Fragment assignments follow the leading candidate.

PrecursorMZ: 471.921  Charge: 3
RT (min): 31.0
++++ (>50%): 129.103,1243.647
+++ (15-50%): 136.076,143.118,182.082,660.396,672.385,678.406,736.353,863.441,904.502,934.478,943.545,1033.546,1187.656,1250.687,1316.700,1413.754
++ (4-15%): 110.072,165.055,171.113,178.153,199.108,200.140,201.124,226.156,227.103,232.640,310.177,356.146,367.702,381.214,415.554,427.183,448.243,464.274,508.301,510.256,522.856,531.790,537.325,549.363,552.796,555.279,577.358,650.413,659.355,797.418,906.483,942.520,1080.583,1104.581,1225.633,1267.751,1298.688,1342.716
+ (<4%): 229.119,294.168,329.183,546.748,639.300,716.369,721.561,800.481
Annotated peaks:
* 182.082 = y1+
* 310.177 = y2+
* 381.214 = y3+
* 510.256 = y4+
* 639.300 = y5+
* 736.353 = y6+
* 1243.647 = y10+
* 1342.716 = y11+
* 448.243 = y11+++
* 171.113 = b2+
* 464.274 = b4+
* 232.640 = b4++
* 577.358 = b5+
* 678.406 = b6+
* 904.502 = b8+
* 1033.546 = b9+
* 1104.581 = b10+
* 552.796 = b10++
* 1225.633 = y10-H2O+
* 660.396 = b6-H2O+
* 143.118 = a2+
* 549.363 = a5+
* 650.413 = a6+
* 1413.754 = precursor+
* 199.108 = TP internal
* 200.140 = AK internal
* 227.103 = PE internal
* 294.168 = HR internal
* 329.183 = EAK internal
* 356.146 = PEE internal
* 427.183 = PEEA internal
* 508.301 = HRIT internal
* 555.279 = PEEAK internal
* 110.072 = imm. H
* 136.076 = imm. Y
Candidate sequences:
#1 AVHRITPEEAKY, 99%
Molecular formula: C63H100N18O19 | Theoretical neutral mass: 1412.7412 Da | Cleavages seen: 10 of 11 | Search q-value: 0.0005

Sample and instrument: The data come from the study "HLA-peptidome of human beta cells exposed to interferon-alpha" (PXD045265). This one is from Homo sapiens. Immunopeptidomics of the human ECN90 beta-cell line, resting or exposed to interferon-alpha, to see how the cytokine changes the HLA class I peptide repertoire. Only interferon-alpha-treated runs are present in this subset, with biological replicates split into odd and even HPLC fractions. Sample conditions: strain: ECN90 beta-cell line; material: pancreatic beta cells; treatment: interferon-alpha; fraction: odd HPLC fractions pool. No protease was used to prepare these peptides. Acquired on Q Exactive HF.